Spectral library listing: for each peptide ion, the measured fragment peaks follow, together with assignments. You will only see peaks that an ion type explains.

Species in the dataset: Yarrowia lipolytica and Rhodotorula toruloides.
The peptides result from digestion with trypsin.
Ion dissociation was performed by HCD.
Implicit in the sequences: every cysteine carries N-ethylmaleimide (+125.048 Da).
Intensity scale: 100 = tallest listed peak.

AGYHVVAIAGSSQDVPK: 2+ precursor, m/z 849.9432
(110.071 15) (immonium H);
(136.075 22) (immonium Y);
(226.154 10) (y2-18);
(244.165 64) (y2);
(401.193 26) (a4);
(429.188 46) (b4);
(500.262 35) (a5);
(528.256 63) (b5);
(627.324 41) (b6);
(698.360 42) (b7);
(704.379 25) (y14^2);
(811.446 40) (b8);
(817.400 21) (y8);
(882.477 23) (b9);
(888.443 43) (y9);
(1001.521 37) (y10);
(1072.547 100) (y11);
(1171.627 95) (y12);
(1270.703 24) (y13);
(1356.649 15) (b14);
(1455.725 38) (b15)
Posterior probability: 99%

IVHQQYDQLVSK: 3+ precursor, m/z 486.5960
(110.070 20) (immonium H);
(129.101 24) (y1-18);
(130.085 13) (y1-17);
(136.075 100) (immonium Y);
(147.111 29) (y1);
(185.164 35) (a2);
(213.159 11) (b2);
(216.133 20) (y2-18);
(234.144 99) (y2);
(237.133 37) (int(VH));
(244.091 25) (int(DQ));
(266.123 20) (int(HQ));
(303.671 13) (b5^2);
(333.212 65) (y3);
(350.218 32) (b3);
(357.176 19) (int(DQL));
(365.192 12) (int(VHQ));
(394.183 13) (int(HQQ));
(434.202 20) (b7-17^2);
(442.716 40) (b7^2);
(446.295 59) (y4);
(478.276 27) (b4);
(506.745 13) (b8^2);
(556.348 10) (y5-18);
(557.328 44) (y5-17);
(574.355 51) (y5);
(589.308 11) (b5-17);
(606.335 81) (b5);
(614.801 9) (y10-17^2);
(623.314 52) (y10^2);
(663.841 12) (y11-18^2);
(664.334 27) (y11-17^2);
(672.848 82) (y11^2);
(689.382 91) (y6);
(769.399 19) (b6);
(852.447 37) (y7);
(867.400 10) (b7-17);
(884.422 28) (b7);
(995.465 12) (b8-17);
(1012.484 46) (b8);
(1091.529 14) (y9-17);
(1108.559 21) (y9);
(1125.564 10) (b9)
Posterior probability: 99%